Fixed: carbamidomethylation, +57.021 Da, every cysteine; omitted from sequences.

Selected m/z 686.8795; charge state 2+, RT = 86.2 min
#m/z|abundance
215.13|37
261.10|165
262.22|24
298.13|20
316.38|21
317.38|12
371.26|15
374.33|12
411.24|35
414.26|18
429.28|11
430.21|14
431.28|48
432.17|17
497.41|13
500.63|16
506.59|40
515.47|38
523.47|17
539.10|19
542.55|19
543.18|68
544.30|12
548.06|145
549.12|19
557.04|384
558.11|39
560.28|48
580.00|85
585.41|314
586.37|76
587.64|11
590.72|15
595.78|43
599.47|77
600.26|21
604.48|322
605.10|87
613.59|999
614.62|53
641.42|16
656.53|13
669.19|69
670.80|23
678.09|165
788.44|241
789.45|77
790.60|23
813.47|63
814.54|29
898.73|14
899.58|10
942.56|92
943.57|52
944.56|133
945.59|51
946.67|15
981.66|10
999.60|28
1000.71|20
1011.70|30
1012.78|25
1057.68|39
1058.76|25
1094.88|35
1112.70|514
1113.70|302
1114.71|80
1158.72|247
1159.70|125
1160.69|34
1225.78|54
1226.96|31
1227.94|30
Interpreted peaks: [(261.10, "y2 +LE"), (431.28, "y4 +GL"), (560.28, "y5 +E"), (788.44, "y7 +PM"), (944.56, "y8 +R"), (1057.68, "y9 +I"), (1158.72, "y10 +T"), (580.00, "y10²⁺"), (215.13, "b2 +TI"), (316.38, "b3 +T"), (585.41, "b5 +IR"), (813.47, "b7 +PM"), (942.56, "b8 +E"), (999.60, "b9 +G"), (1112.70, "b10 +L"), (557.04, "b10²⁺"), (1225.78, "b11 +L"), (613.59, "b11²⁺"), (411.24, "b4-H2O"), (548.06, "b10-H2O²⁺"), (604.48, "b11-H2O²⁺"), (678.09, "p-H2O²⁺"), (432.17, "y4+i"), (586.37, "b5+i"), (789.45, "y7+i"), (814.54, "b7+i"), (943.57, "b8+i"), (945.59, "y8+i"), (1000.71, "b9+i"), (1058.76, "y9+i"), (1113.70, "b10+i"), (1159.70, "y10+i"), (1226.96, "b11+i")]
Match: TITIRPMEGLLE - 99%
Mods: none
Chemical formula: C60H105N15O19S
Monoisotopic mass: 1371.7432 Da
Share of listed intensity explained: 81%
Backbone bonds with an ion: 9 of 11
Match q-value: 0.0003
Protein's organism: Thermaerobacillus caldiproteolyticus
Measured neutral mass: 1371.744 Da

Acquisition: The sample under study is from Thermaerobacillus caldiproteolyticus. Sample conditions: strain: 1A02591; material: culture supernatant (secretome); medium: casein medium (0.3% casein, 0.2% yeast extract, artificial seawater, pH 7.5); time: 12 h growth at 55°C; extract: TCA/acetone precipitated proteins, trypsin digest; genome: JAEILW000000000. Enzyme used for proteolysis: trypsin. How were the spectra acquired? On LTQ Orbitrap Elite, using CID. Fragment masses are of low resolution, good to about 0.5 m/z.